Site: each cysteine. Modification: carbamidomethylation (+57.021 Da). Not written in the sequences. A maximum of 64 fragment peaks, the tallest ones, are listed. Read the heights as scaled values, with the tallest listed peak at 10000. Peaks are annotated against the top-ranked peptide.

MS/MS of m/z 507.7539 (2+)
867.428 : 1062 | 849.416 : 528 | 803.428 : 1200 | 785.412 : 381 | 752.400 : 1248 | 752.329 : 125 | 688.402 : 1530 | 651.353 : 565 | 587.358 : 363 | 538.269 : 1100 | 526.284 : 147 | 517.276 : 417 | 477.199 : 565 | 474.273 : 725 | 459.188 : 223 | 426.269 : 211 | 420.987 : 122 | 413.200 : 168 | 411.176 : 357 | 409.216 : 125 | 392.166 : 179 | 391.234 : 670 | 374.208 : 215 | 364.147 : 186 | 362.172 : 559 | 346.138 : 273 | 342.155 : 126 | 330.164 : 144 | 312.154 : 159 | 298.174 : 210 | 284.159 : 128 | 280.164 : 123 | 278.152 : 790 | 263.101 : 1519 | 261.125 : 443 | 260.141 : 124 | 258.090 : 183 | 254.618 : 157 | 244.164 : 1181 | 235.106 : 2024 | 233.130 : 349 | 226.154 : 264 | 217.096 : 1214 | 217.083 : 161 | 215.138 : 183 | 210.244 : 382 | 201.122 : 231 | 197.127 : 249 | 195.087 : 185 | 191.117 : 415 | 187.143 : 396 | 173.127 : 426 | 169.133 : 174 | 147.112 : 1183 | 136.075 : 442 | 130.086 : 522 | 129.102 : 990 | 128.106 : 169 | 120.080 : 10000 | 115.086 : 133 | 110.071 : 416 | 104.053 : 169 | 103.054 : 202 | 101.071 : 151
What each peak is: 104.053 immonium M, 120.080 immonium F, 129.102 y1-H2O, 130.086 y1-NH3, 147.112 y1, 187.143 internal-TI-CO, 197.127 internal-TI-H2O, 215.138 internal-TI, 217.083 internal-DT, 235.106 a2, 260.141 y2-H2O, 261.125 y2-NH3, 263.101 b2, 278.152 y2, 312.154 internal-DTI-H2O, 330.164 internal-DTI, 346.138 b3-H2O, 362.172 internal-TIM[Oxidation], 364.147 b3, 374.208 y3-NH3, 391.234 y3, 392.166 internal-M[Oxidation]IM, 474.273 y4-CH4SO, 477.199 internal-DTIM[Oxidation], 538.269 y4, 587.358 y5-CH4SO, 651.353 y5, 688.402 y6-CH4SO, 752.400 y6, 803.428 y7-CH4SO, 849.416 y7-H2O, 867.428 y7
Peptide: FDTIM[Oxidation]IMK (prob. 0.99)
Formula: C45H75N9O13S2; Calculated monoisotopic mass: 1013.4926 Da; Error: +0.7 ppm; Explained intensity: 76%; Cleavages seen: 7 of 7; Source protein: Gelsolin-like protein 1 isoform X1 (LOC116300252, A0A6P8IE70); Location: 143-150; Measured neutral mass: 1013.493 Da; Cleavage: one end was not made by the enzyme

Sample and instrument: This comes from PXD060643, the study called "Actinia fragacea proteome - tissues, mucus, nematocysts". Organism: Actinia fragacea. Protease: trypsin. Measurements were performed with Q Exactive HF as the instrument.